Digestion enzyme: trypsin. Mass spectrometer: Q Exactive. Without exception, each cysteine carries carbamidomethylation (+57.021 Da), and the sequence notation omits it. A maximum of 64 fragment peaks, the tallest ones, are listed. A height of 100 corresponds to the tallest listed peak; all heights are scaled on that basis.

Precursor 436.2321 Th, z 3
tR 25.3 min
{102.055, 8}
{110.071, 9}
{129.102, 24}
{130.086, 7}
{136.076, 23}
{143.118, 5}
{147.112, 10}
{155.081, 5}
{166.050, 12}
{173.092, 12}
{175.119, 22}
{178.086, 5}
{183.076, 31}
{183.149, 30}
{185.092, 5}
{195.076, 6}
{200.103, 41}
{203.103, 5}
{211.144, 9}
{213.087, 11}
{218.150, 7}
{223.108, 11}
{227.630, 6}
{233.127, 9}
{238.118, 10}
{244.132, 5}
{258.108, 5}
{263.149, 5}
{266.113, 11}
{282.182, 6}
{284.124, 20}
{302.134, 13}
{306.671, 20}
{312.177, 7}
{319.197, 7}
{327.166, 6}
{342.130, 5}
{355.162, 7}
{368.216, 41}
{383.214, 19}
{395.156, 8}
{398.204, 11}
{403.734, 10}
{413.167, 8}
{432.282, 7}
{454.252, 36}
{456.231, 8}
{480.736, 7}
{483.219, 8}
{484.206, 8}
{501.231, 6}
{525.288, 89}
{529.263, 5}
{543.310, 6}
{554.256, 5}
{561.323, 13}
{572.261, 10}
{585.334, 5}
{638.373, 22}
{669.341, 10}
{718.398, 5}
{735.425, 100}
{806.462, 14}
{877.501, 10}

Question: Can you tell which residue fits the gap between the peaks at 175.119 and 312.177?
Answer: The residue matching the gap of 137.058 is histidine (H), residue mass 137.059.

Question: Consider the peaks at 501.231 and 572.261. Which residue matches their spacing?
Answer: The gap amounts to 71.030; the matching residue is alanine (A) at residue mass 71.037.

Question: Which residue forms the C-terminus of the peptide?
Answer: Arginine (R)

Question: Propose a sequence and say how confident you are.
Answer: AQETAAPIAAAHR
Confidence: confident
Alternative assignments: none in contention

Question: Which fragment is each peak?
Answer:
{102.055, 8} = imm(E)
{110.071, 9} = imm(H)
{129.102, 24} = n/a
{130.086, 7} = n/a
{136.076, 23} = n/a
{143.118, 5} = n/a
{147.112, 10} = n/a
{155.081, 5} = internal TA-H2O
{166.050, 12} = n/a
{173.092, 12} = internal TA
{175.119, 22} = y1
{178.086, 5} = n/a
{183.076, 31} = b2-NH3
{183.149, 30} = internal PI-CO
{185.092, 5} = n/a
{195.076, 6} = n/a
{200.103, 41} = b2
{203.103, 5} = n/a
{211.144, 9} = internal PI
{213.087, 11} = n/a
{218.150, 7} = n/a
{223.108, 11} = n/a
{227.630, 6} = y4²⁺
{233.127, 9} = n/a
{238.118, 10} = n/a
{244.132, 5} = n/a
{258.108, 5} = internal QE
{263.149, 5} = y5²⁺
{266.113, 11} = n/a
{282.182, 6} = internal API
{284.124, 20} = internal ETA-H2O
{302.134, 13} = internal ETA
{306.671, 20} = n/a
{312.177, 7} = y2
{319.197, 7} = n/a
{327.166, 6} = n/a
{342.130, 5} = n/a
{355.162, 7} = n/a
{368.216, 41} = y7²⁺
{383.214, 19} = y3
{395.156, 8} = n/a
{398.204, 11} = n/a
{403.734, 10} = y8²⁺
{413.167, 8} = b4-NH3
{432.282, 7} = n/a
{454.252, 36} = y4
{456.231, 8} = n/a
{480.736, 7} = n/a
{483.219, 8} = b5-H2O
{484.206, 8} = b5-NH3
{501.231, 6} = b5
{525.288, 89} = y5
{529.263, 5} = n/a
{543.310, 6} = n/a
{554.256, 5} = b6-H2O
{561.323, 13} = n/a
{572.261, 10} = b6
{585.334, 5} = n/a
{638.373, 22} = y6
{669.341, 10} = n/a
{718.398, 5} = y7-NH3
{735.425, 100} = y7
{806.462, 14} = y8
{877.501, 10} = y9